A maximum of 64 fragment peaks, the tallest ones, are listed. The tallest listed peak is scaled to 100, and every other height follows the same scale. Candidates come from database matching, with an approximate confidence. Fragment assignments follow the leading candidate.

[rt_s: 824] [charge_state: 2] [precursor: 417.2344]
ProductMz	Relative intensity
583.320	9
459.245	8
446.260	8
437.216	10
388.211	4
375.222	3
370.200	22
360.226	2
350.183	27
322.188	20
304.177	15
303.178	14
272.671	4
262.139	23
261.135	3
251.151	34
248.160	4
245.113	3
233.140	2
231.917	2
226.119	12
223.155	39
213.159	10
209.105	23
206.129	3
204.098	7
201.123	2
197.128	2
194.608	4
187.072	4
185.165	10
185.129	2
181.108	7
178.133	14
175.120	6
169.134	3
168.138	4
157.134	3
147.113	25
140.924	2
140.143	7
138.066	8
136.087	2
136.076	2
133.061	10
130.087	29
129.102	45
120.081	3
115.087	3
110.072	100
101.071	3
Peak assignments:
- y1+ +K, 147.113
- y2+ +D, 262.139
- y3+ +I, 375.222
- y4+ +A, 446.260
- y5+ +H, 583.320
- b2+ +HL, 251.151
- b3+ +H, 388.211
- b4+ +A, 459.245
- y1-H2O+, 129.102
- y1-NH3+, 130.087
- y2-NH3+, 245.113
- b2-H2O+, 233.140
- b3-H2O+, 370.200
- a2+, 223.155
- internal AI-CO, 157.134
- internal HA-CO, 181.108
- internal AI, 185.129
- internal HA, 209.105
- internal LHA, 322.188
- internal HAID, 437.216
- H immonium, 110.072
Match: HLHAIDK
Estimated confidence: 0.98
Share of listed intensity explained: 69%; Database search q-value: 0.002; Taxon: Haemonchus contortus; Stretches of unproven order: H1-L2

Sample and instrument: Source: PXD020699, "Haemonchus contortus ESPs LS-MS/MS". The sample was obtained from Haemonchus contortus. Experimental condition: material: excretory-secretory products. Proteins were cut into peptides with trypsin. The fragmentation method was HCD, and the measurements were made on Q Exactive.